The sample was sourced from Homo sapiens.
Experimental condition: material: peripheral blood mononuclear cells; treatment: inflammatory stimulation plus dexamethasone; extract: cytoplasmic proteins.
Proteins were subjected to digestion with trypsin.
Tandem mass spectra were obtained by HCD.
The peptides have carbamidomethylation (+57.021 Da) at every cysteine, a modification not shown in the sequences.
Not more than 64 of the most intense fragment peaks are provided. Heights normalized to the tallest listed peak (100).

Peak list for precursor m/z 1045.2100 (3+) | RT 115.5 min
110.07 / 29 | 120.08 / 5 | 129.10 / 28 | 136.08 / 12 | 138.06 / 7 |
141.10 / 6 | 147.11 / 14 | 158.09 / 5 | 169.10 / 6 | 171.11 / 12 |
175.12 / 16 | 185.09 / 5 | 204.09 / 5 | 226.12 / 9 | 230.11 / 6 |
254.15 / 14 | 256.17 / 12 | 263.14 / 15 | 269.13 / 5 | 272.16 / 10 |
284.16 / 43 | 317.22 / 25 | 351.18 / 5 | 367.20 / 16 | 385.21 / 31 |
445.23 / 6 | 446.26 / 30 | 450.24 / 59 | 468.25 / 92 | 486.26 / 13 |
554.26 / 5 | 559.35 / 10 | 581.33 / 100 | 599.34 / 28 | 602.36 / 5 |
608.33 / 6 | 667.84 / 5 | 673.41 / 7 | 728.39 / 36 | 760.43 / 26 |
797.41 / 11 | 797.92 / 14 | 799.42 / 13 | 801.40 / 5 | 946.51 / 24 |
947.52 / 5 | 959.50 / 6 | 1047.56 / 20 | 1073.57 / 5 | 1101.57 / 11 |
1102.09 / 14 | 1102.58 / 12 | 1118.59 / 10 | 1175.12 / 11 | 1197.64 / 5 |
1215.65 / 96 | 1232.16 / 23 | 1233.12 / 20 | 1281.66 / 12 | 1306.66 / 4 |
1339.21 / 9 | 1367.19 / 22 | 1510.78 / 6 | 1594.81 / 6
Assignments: y1 at 175.12; y6 at 602.36; y7 at 673.41; y8 at 760.43; y9 at 946.51; y10 at 1047.56; y11 at 1118.59; y12 at 1215.65; y12²⁺ at 608.33; y16²⁺ at 797.41; y22²⁺ at 1101.57; y23²⁺ at 1175.12; y24²⁺ at 1232.16; y25²⁺ at 1281.66; y27²⁺ at 1367.19; b2 at 171.11; b3 at 272.16; b19²⁺ at 959.50; y1-NH3 at 158.09; y12-H2O at 1197.64; y13-H2O²⁺ at 667.84; b3-H2O at 254.15; b6-NH3 at 554.26; immonium H at 110.07; immonium F at 120.08
Ranking:
1) IGTQGNVNFGGRPQLPGSHPATWSAGGIISR selected as M+1 90%
PTMs: none | Monoisotopic mass: 3131.6013 Da | Matched intensity: 35% | Cleavages seen: 16 of 30 | From protein: Tyrosine-protein kinase SYK (SYK, P43405) | Residues the ladder does not order: I1-G2, G5-N6, G10-L15, P16-H19, G26-S30